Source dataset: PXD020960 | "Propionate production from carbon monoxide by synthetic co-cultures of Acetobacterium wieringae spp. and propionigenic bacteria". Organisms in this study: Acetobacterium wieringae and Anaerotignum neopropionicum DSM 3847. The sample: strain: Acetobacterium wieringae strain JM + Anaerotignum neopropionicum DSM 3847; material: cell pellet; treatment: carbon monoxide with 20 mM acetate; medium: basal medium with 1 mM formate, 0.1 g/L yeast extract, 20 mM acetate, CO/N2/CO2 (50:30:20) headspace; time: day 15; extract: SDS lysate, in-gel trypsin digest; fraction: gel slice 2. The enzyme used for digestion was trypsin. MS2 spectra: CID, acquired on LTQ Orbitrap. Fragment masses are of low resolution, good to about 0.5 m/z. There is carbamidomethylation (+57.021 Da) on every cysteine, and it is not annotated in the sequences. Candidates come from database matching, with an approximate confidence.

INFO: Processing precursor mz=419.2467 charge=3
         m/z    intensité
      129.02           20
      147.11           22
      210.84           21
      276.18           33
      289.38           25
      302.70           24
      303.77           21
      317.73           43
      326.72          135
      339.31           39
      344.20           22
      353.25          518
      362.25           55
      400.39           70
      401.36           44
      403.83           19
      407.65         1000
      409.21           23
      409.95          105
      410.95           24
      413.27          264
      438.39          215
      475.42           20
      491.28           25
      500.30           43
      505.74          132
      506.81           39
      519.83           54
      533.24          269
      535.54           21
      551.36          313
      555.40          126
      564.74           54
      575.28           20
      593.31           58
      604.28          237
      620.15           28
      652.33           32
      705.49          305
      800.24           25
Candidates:
1. KVPIITADEAAK 99%
Error: -0.1 ppm
Organism: Anaerotignum neopropionicum
Residues whose order the peaks leave open: K1-I4, D8-A10
Peak labels:
* 353.25 = y7++
* 551.36 = b5+
* 705.49 = y7+
* 533.24 = y5+
* 413.27 = precursor-H2O+++
* 604.28 = y6+
* 438.39 = b4+
* 326.72 = b6++
* 505.74 = y10-H2O++
* 555.40 = b11++ or y11-H2O++
* 409.95 = y8++
* 362.25 = b7++
* 519.83 = b10++
* 276.18 = b5++
* 652.33 = b6+
* 302.70 = y6++
* 147.11 = y1+
* 129.02 = y1-H2O+